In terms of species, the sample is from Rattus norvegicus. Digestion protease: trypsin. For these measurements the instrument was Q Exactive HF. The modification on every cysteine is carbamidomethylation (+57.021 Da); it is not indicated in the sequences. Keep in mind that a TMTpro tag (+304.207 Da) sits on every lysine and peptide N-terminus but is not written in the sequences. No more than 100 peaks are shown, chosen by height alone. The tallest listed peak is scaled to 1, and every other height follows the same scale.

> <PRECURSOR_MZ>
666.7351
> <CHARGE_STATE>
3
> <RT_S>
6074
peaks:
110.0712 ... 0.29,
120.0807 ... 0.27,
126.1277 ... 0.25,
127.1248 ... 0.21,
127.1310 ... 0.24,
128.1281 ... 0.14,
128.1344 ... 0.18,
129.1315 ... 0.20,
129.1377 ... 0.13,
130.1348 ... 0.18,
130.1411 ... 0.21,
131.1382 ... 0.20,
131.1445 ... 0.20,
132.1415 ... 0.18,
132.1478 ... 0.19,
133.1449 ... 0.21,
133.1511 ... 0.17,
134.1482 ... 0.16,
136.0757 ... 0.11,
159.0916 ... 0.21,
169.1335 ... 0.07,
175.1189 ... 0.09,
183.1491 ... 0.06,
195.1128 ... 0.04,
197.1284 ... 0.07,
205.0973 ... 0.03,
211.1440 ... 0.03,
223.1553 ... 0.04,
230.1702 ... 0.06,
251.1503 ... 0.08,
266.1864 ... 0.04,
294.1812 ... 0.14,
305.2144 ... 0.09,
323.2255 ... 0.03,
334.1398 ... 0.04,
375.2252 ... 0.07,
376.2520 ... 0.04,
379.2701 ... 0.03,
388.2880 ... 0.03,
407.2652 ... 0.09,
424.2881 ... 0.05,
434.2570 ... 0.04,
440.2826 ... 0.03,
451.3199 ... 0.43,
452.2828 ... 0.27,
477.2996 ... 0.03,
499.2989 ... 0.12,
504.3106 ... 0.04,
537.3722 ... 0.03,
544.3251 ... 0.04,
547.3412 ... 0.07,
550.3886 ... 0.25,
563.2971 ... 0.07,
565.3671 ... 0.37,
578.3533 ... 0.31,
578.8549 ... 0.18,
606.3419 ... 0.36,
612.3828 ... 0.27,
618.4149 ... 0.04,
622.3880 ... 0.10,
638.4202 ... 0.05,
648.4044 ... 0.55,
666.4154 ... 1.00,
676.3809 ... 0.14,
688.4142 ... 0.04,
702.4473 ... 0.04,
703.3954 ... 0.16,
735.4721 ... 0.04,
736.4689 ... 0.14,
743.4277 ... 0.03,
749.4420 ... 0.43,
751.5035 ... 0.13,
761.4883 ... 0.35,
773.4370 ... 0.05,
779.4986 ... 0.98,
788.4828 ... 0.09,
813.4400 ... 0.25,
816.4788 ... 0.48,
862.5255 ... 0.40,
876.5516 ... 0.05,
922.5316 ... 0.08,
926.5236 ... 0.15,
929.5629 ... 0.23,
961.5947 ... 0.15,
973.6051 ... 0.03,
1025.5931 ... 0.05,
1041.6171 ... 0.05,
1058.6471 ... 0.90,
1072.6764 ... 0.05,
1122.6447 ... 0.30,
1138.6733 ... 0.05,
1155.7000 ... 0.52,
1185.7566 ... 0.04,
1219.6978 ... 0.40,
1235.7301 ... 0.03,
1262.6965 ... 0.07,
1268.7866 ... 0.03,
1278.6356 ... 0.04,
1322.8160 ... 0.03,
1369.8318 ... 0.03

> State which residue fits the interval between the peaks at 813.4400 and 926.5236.
Subtraction gives 113.0836, which matches the residue mass of leucine or isoleucine (L/I) (113.0841).

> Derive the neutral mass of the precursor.
1997.183 Da, where the mass equals 3 times (m/z − 1.00728).

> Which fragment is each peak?
y(1) = 175.12, y(4) = 563.30, y(5) = 676.38, y(6) = 813.44, y(7) = 926.52, y(8) = 1025.59, y(9) = 1122.64, y(10) = 1219.70, b(1) = 452.28, b(2) = 565.37, b(4) = 779.50, b(5) = 876.55, b(6) = 973.61, b(7) = 1072.68, b(8) = 1185.76, b(9) = 1322.82, y(4)-CH4SO = 499.30, y(5)-CH4SO = 612.38, y(6)-CH4SO = 749.44, y(7)-CH4SO = 862.53, y(8)-CH4SO = 961.59, y(9)-CH4SO = 1058.65, y(10)-CH4SO = 1155.70, y(11)-CH4SO = 1268.79, y(12)-CH4SO = 1369.83, b(3)-H2O = 648.40, b(4)-H2O = 761.49, a(1) = 424.29, a(2) = 537.37, a(3) = 638.42, a(4) = 751.50, int(PPV) = 294.18, int(LPPV) = 407.27, int(PPVLH) = 544.33, int(PVLHLQ) = 688.41, imm H = 110.07, imm F = 120.08, cleaved tag = 305.21, reporter = 126.13, reporter = 127.12, reporter = 127.13, reporter = 128.13, reporter = 128.13, reporter = 129.13, reporter = 129.14, reporter = 130.13, reporter = 130.14, reporter = 131.14, reporter = 131.14, reporter = 132.14, reporter = 132.15, reporter = 133.14, reporter = 133.15, reporter = 134.15

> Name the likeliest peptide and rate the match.
FLTLPPVLHLQLM[Oxidation]R, confident

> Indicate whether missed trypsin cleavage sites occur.
No missed cleavages.

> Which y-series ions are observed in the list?
y1, y4, y5, y6, y7, y8, y9 and y10.